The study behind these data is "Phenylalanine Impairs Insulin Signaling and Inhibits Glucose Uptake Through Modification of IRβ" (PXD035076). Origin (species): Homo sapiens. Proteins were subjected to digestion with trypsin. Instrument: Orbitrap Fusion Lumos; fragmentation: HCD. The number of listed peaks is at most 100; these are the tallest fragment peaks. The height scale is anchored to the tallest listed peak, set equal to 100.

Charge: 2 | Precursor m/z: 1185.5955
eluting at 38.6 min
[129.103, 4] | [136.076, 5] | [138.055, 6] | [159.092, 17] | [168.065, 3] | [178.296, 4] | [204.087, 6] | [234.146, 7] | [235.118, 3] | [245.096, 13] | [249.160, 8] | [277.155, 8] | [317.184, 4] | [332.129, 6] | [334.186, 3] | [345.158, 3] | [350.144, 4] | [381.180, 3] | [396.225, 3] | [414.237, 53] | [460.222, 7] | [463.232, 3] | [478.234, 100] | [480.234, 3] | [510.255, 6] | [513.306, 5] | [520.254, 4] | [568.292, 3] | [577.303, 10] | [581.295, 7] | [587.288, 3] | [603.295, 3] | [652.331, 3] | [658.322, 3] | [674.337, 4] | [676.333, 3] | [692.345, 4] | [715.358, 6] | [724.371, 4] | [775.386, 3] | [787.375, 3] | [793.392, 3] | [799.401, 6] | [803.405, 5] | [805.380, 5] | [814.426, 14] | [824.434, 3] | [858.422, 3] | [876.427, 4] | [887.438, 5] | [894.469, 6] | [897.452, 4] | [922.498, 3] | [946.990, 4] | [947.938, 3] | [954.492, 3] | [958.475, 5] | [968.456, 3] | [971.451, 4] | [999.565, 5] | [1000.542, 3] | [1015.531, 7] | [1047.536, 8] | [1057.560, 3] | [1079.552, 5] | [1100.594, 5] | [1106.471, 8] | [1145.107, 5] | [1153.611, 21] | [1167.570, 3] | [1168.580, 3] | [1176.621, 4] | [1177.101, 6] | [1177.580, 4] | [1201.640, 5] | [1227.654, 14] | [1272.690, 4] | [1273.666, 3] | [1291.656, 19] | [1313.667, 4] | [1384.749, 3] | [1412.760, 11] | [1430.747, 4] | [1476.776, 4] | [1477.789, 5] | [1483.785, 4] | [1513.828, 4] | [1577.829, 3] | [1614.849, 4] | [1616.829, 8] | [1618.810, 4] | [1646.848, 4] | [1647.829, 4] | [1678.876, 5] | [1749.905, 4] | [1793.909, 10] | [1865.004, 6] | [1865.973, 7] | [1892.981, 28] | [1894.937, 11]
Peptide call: IYWGTATTGKPHVAYFVPM(+15.99)SK (fairly confident)
Modifications: oxidation on M19; Formula: C112H164N26O29S; Calculated mass: 2369.1878 Da; Error: -4.8 ppm; Explained intensity: 69%; Cleavages seen: 17 of 20; Protein: Tyrosine--tRNA ligase, cytoplasmic (YARS1, P54577); Residues: 38-58; Neutral mass: 2369.176 Da; Stretches of unproven order: I1-Y2, G9-K10, S20-K21
What each peak is:
- 129.10: y1-18
- 136.08: imm. Y
- 159.09: imm. W
- 234.15: y2
- 235.12: internal-PH
- 245.10: internal-PM(+15.99)
- 249.16: a2
- 277.16: b2
- 317.18: y3-64
- 332.13: internal-PM(+15.99)S
- 334.19: internal-PHV
- 345.16: internal-WGT
- 381.18: y3
- 414.24: y4-64
- 460.22: y4-18
- 463.23: b3
- 478.23: y4
- 513.31: y5-64
- 520.25: b4
- 568.29: internal-PHVAY
- 577.30: y5
- 603.30: b5-18
- 674.34: b6-18
- 692.35: b6
- 715.36: internal-PHVAYF
- 724.37: y6
- 775.39: b7-18
- 793.39: b7
- 876.43: b8-18
- 887.44: y7
- 897.45: b16^2
- 922.50: y18-64^2
- 946.99: b17^2
- 954.49: y18^2
- 958.48: y8
- 1015.53: y19-64^2
- 1047.54: y19^2
- 1079.55: b10
- 1153.61: parent-64^2
- 1176.62: b11
- 1177.10: parent-17^2
- 1177.58: y10-17
- 1227.65: y11-64
- 1291.66: y11
- 1313.67: b12
- 1476.78: y13
- 1477.79: y13 M+1
- 1483.79: b14
- 1513.83: y14-64
- 1577.83: y14
- 1646.85: b15
- 1678.88: y15
- 1749.91: y16
- 1793.91: b16
- 1892.98: b17